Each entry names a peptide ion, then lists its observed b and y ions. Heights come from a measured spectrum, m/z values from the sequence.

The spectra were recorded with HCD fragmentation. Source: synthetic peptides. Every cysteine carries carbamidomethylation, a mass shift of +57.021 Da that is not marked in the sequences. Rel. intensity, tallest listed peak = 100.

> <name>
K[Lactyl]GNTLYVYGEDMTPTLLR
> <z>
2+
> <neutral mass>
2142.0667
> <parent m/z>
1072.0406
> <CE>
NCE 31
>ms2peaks
175.119(15) [y1]
258.145(18) [b2]
288.203(8) [y2]
372.188(39) [b3]
401.287(5) [y3]
473.235(25) [b4]
502.335(1) [y4]
586.320(17) [b5]
599.388(46) [y5]
648.319(8) [y11++]
700.435(16) [y6]
749.383(8) [b6]
831.476(37) [y7]
848.451(13) [b7]
946.503(21) [y8]
971.983(2) [y17++]
1011.515(2) [b8]
1068.536(1) [b9]
1075.545(9) [y9]
1132.567(76) [y10]
1295.630(100) [y11]
1312.606(1) [b11]
1394.698(52) [y12]
1443.646(1) [b12]
1557.762(50) [y13]
1670.846(10) [y14]
1771.894(7) [y15]
1855.878(1) [b16]
1885.936(2) [y16]
1942.958(1) [y17]

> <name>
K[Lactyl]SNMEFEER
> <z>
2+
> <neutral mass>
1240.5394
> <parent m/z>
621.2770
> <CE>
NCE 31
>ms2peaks
175.119(100) [y1]
288.155(40) [b2]
304.162(41) [y2]
355.161(2) [y5++]
402.198(50) [b3]
433.204(15) [y3]
533.239(9) [b4]
580.273(44) [y4]
709.315(51) [y5]
840.356(38) [y6]
938.392(3) [b7]
954.399(75) [y7]
1041.431(99) [y8]
1067.435(1) [b8]

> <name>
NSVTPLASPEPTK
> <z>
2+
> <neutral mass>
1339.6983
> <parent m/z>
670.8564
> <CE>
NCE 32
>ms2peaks
147.113(67) [y1]
202.082(52) [b2]
248.160(3) [y2]
301.151(46) [b3]
345.213(17) [y3]
402.198(32) [b4]
470.261(76) [y9++]
520.785(5) [y10++]
571.309(56) [y5]
613.835(12) [y12++]
658.341(25) [y6]
729.378(20) [y7]
842.462(14) [y8]
939.515(100) [y9]
1040.562(65) [y10]
1139.631(17) [y11]